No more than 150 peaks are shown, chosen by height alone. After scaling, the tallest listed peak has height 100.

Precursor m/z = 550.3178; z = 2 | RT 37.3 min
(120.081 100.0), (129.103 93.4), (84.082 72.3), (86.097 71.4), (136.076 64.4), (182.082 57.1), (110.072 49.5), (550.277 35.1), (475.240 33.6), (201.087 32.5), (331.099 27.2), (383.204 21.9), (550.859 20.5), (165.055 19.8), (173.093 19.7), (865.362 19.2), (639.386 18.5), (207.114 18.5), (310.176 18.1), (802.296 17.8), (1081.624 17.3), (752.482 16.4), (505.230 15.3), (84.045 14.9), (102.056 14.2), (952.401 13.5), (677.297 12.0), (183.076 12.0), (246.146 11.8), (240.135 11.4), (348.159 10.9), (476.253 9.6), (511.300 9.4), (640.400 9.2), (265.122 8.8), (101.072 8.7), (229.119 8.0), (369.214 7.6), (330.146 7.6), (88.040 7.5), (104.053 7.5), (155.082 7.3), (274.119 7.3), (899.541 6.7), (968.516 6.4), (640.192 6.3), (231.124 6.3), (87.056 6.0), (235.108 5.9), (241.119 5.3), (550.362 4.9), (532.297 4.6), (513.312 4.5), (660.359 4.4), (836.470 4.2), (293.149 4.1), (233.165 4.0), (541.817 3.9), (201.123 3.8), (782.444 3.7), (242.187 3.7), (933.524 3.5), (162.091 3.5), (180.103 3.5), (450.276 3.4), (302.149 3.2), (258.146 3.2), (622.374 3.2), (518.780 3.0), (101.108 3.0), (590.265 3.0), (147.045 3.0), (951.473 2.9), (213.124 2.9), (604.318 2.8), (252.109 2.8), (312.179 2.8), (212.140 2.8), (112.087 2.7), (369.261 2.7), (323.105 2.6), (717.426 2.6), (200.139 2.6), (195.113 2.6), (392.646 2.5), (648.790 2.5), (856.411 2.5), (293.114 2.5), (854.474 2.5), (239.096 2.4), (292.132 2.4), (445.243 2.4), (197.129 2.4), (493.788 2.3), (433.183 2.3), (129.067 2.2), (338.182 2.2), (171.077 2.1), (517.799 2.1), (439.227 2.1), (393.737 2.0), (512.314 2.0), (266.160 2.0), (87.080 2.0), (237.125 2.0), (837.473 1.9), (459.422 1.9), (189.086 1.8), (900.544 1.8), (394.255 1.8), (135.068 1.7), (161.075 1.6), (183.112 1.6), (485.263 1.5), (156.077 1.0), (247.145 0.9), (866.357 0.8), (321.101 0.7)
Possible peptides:
  EAFLKKHNL	99%
Chemical formula: C51H82N14O13 | Calculated monoisotopic mass: 1098.6186 Da | Precursor error: +2.2 ppm | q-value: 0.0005 | Taxon: Homo sapiens | Precursor neutral mass: 1098.621 Da
Fragment matches:
- E-H2O immonium, 84.045
- K-NH3 immonium, 84.082
- L/I immonium, 86.097
- N immonium, 87.056
- K immonium, 101.108
- a1, 102.056
- H immonium, 110.072
- F immonium, 120.081
- a2, 173.093
- b2-H2O, 183.076
- b2, 201.087
- y2-NH3, 229.119
- y2, 246.146
- b3-H2O, 330.146
- b3, 348.159
- y3, 383.204
- int. KKH, 394.255
- y7^2, 450.276
- b8-NH3^2, 476.253
- y4, 511.300
- y5-NH3, 622.374
- y5, 639.386
- b6, 717.426
- y6, 752.482
- b7-H2O, 836.470
- b7-H2O 13C, 837.473
- b7, 854.474
- y7, 899.541
- y7 13C, 900.544
- b8, 968.516

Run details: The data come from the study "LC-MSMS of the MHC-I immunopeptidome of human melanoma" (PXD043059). Sample origin: Homo sapiens. Conditions of this sample: extract: MHC class I immunoprecipitated peptides. The analysis was done without digesting the sample with a protease. Mass spectrometer: orbitrap.